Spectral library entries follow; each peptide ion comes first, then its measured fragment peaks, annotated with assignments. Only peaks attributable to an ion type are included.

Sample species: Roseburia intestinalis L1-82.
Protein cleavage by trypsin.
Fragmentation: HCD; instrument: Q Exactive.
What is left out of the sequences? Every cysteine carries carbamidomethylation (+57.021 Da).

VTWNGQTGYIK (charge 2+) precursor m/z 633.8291
101.071 4 imm Q
129.102 25 y1-H2O
130.086 12 y1-NH3
136.076 20 imm Y
147.113 25 y1
159.092 100 imm W
173.128 43 a2
183.113 5 b2-H2O
201.123 21 b2
242.186 3 y2-H2O
260.139 18 internal TW-CO
260.197 10 y2
270.122 4 internal TW-H2O
288.134 13 internal TW
301.129 6 internal WN
369.191 6 b3-H2O
423.259 4 y3
480.281 11 y4
525.256 6 y9-NH3²⁺
581.329 10 y5
691.378 10 y6-H2O
766.409 27 y7
863.424 8 y8-NH3
880.452 38 y8
1049.507 4 y9-NH3
1066.530 18 y9
1167.581 3 y10
Confidence: high

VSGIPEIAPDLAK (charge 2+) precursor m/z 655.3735
102.055 19 imm E
129.102 81 y1-H2O
130.086 14 y1-NH3
143.118 54 internal GI-CO
147.113 21 y1
157.133 5 internal IA-CO
159.113 10 a2
169.097 16 b2-H2O
171.113 10 internal GI
185.128 6 internal IA
187.108 22 b2
199.107 20 internal PE-CO
200.139 7 y2-H2O
201.123 10 y2-NH3
213.087 11 internal PD
218.150 8 y2
226.118 98 b3-H2O
227.102 36 internal PE
240.134 6 internal SGI-H2O
244.129 61 b3
258.145 9 internal SGI
284.124 5 internal APD
326.170 9 internal PDL
329.218 63 a4
331.234 8 y3
340.185 14 internal IPE
357.213 8 b4
397.208 12 internal GIPE
411.223 13 internal PEIA
477.268 34 y9²⁺
543.313 53 y5
614.351 23 y6
623.304 7 internal PEIAPD
727.434 23 y7
856.476 10 y8
953.529 100 y9
Confidence: high